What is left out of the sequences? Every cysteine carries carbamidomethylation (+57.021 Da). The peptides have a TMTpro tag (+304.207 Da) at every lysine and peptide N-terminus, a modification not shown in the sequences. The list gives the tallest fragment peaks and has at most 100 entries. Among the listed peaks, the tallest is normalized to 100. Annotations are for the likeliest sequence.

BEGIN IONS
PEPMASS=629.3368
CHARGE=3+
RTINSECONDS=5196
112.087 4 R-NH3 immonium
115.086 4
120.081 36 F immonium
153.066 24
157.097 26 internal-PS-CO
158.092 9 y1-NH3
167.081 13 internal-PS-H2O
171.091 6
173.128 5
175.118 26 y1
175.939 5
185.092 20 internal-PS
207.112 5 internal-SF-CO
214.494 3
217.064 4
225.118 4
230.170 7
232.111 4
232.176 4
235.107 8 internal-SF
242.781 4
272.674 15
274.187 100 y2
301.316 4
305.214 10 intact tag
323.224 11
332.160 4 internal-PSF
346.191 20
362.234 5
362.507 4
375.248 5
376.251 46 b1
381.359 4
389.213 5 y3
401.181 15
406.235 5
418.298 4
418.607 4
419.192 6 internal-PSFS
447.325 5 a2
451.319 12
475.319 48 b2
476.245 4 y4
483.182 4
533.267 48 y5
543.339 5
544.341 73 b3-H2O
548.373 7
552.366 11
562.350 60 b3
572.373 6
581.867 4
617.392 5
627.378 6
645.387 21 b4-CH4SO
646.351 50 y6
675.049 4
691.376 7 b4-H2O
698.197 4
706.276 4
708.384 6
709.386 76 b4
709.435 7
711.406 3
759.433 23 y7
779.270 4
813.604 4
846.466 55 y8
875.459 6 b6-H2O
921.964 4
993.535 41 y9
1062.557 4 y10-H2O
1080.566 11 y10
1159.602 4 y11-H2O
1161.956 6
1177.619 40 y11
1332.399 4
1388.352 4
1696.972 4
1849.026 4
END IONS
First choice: AVSM(ox)PSFSILGSDVR, firm, 99%
Modified residues: oxidation on M4; Monoisotopic mass: 1884.9940 Da; Precursor mass error: -2.9 ppm; Matched intensity: 75%; Backbone bonds with an ion: 14 of 14; From protein: Apolipoprotein B-100 (APOB, P04114); Taxon: Homo sapiens; Order not shown by the fragments: none

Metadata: Sample from Homo sapiens. Enzyme: trypsin. Measured on Orbitrap Exploris 480 (HCD).